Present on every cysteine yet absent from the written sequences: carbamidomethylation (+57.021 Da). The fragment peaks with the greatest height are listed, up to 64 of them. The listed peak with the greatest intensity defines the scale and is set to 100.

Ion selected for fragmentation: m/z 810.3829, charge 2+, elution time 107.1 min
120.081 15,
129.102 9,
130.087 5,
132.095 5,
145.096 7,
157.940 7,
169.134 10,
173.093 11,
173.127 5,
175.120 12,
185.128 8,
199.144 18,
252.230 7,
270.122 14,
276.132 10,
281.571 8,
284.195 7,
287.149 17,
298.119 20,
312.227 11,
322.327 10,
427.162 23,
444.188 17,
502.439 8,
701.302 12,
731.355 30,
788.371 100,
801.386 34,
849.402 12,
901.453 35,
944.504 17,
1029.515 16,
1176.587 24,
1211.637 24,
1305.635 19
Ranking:
  QWEFQIGPCEGIR | confident
Chemical formula: C72H106N20O21S; Calculated monoisotopic mass: 1618.7562 Da; Intensity explained: 64%; Backbone bonds with an ion: 7 of 12; Protein: Glutamine synthetase (Glul, P15105); Organism: Mus musculus; Cleavage: one end was not made by the enzyme
Ions assigned: y7 = 788.371; y8 = 901.453; p-H2O 2+ = 801.386; y6 = 731.355; y10 = 1176.587; b3-NH3 = 427.162; b2-NH3 = 298.119; y11 = 1305.635; b3 = 444.188; a2 = 287.149; y9 = 1029.515; imm F = 120.081; y1 = 175.120; b5-H2O = 701.302

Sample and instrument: The sample was sourced from Mus musculus. The sample: material: retina; genotype: wild type; health: healthy; time: postnatal day 38; setting: dark rearing to postnatal day 28, then cyclic light rearing for 9 days; sex: male. For digestion, trypsin was used. Instrument: Q Exactive (fragmentation by HCD).